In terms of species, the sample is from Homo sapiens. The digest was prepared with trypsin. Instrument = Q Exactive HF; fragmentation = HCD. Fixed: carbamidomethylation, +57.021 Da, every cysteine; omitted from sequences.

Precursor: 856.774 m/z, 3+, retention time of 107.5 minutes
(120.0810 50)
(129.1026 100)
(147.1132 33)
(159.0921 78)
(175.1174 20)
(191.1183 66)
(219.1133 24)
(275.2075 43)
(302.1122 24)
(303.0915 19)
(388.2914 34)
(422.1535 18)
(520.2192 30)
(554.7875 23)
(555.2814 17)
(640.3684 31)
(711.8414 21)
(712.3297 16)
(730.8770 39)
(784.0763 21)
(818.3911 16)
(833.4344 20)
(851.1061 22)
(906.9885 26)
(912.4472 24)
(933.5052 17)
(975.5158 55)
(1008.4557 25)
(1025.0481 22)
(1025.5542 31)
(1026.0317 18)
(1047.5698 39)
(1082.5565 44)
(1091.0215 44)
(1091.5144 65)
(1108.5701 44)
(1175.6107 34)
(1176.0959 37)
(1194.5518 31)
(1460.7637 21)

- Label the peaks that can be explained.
  147.1132 -> y1 +K, 275.2075 -> y2 +K, 388.2914 -> y3 +I, 1047.5698 -> y9, 730.8770 -> y13^2, 906.9885 -> y16^2 +RPV, 975.5158 -> y17^2 +H, 1025.0481 -> y18^2 +V, 1082.5565 -> y19^2 +D, 1175.6107 -> y20^2 +W, 784.0763 -> y20^3, 219.1133 -> b2 +AF, 520.2192 -> b4 +WD, 912.4472 -> b7 +VHR, 1108.5701 -> b9 +PV, 554.7875 -> b9^2, 711.8414 -> b12^2 +PGC, 818.3911 -> b14^2 +VN, 1091.0215 -> b19^2, 129.1026 -> y1-H2O, 191.1183 -> a2, 851.1061 -> p-NH3^3, 302.1122 -> int(WD), 120.0810 -> immonium F, 159.0921 -> immonium W, 1025.5542 -> y18^2 M+1, 1091.5144 -> b19^2 M+1

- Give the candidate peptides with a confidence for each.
  1) AFWDVHRPVPGCVNTTEVDIKK (prob. 99%)